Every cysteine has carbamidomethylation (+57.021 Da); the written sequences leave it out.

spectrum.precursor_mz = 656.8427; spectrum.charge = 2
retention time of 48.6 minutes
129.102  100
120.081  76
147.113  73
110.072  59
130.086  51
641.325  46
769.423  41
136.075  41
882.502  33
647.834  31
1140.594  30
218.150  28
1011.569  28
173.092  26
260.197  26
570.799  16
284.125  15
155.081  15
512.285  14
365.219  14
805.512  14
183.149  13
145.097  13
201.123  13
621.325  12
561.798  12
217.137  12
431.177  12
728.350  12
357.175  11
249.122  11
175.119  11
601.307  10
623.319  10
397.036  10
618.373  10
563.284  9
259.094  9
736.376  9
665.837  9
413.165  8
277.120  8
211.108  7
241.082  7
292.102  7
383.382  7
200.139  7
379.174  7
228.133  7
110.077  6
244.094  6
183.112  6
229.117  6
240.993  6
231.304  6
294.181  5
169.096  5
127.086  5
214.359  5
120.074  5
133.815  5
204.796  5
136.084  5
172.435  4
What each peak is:
y1	147.113
y2	218.150
y3	365.219
y4	512.285
y5	641.325
y6	769.423
y7	882.502
y9	1140.594
y9++	570.799
y10++	621.325
b2	173.092
b4	431.177
y1-H2O	129.102
y1-NH3	130.086
y2-H2O	200.139
y2-NH3	201.123
y5-H2O	623.319
y9-H2O++	561.798
b2-H2O	155.081
b3-H2O	284.125
b4-H2O	413.165
a2	145.097
precursor-H2O++	647.834
int(EE-H2O)	241.082
int(EF-CO)	249.122
int(EE)	259.094
int(EF)	277.120
Imm-F	120.081
Hits:
1) ATEELKEFFAK | 99%
Calculated mass: 1311.6711 Da; Intensity explained: 65%; From protein: Twinfilin-2 (TWF2, Q6IBS0); Species: Homo sapiens; Measured neutral mass: 1311.671 Da

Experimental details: organism=Homo sapiens. The technique used to fragment the peptides was HCD.